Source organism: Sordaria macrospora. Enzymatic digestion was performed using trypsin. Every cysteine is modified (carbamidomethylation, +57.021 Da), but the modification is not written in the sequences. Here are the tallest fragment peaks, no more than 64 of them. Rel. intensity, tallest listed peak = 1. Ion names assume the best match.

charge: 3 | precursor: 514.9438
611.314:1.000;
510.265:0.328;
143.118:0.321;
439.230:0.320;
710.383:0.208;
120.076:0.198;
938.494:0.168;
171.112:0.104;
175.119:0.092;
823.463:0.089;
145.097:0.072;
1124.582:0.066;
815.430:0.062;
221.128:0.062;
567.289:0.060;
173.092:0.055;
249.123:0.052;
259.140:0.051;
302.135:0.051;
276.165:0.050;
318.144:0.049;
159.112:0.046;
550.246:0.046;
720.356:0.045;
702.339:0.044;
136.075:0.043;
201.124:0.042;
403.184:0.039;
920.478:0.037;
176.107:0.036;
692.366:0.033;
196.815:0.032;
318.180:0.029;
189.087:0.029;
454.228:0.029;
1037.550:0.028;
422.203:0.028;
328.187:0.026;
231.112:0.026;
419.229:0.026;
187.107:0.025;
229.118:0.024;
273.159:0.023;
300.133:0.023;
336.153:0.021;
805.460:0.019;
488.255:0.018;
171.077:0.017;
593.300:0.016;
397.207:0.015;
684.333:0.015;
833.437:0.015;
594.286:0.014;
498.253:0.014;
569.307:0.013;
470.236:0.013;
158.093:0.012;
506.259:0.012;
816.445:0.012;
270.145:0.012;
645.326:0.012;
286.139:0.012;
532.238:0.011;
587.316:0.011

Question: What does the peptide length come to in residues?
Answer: Residue count: 14.

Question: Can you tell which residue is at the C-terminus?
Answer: Arginine (R)

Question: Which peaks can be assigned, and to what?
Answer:
- 136.075: imm Y
- 143.118: a(2)
- 145.097: internal TA-CO
- 158.093: y(1)-NH3
- 159.112: internal SV-CO
- 171.077: internal TS-H2O
- 171.112: b(2)
- 173.092: internal TA
- 175.119: y(1)
- 187.107: internal SV
- 189.087: internal TS
- 201.124: internal VT
- 221.128: internal FT-CO
- 229.118: internal DL
- 231.112: internal FT-H2O
- 249.123: internal FT
- 259.140: y(2)-NH3
- 276.165: y(2)
- 302.135: internal SVD
- 318.144: internal FTS-H2O
- 318.180: b(3)
- 328.187: internal VDL
- 336.153: internal FTS
- 403.184: internal TSVD
- 419.229: b(4)
- 422.203: y(3)-NH3
- 439.230: y(3)
- 488.255: b(5)-H2O
- 506.259: b(5)
- 510.265: y(4)
- 587.316: b(6)-H2O
- 593.300: y(5)-H2O
- 594.286: y(5)-NH3
- 611.314: y(5)
- 692.366: y(6)-H2O
- 702.339: b(7)-H2O
- 710.383: y(6)
- 720.356: b(7)
- 805.460: y(7)-H2O
- 815.430: b(8)-H2O
- 823.463: y(7)
- 833.437: b(8)
- 920.478: y(8)-H2O
- 938.494: y(8)
- 1037.550: y(9)
- 1124.582: y(10)

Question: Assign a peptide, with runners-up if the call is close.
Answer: GLFTSVDLVTAYTR
Match confidence: very strong
Not ruled out: none

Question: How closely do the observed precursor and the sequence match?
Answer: The calculated m/z equals 514.9436; accordingly, the error equals +0.4 ppm.

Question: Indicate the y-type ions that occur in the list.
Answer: y1, y2, y3, y4, y5, y6, y7, y8, y9 and y10.

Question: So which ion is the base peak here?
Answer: The identity of the m/z 611.314 peak is y(5): the last 5 residues (TAYTR), charge 1+.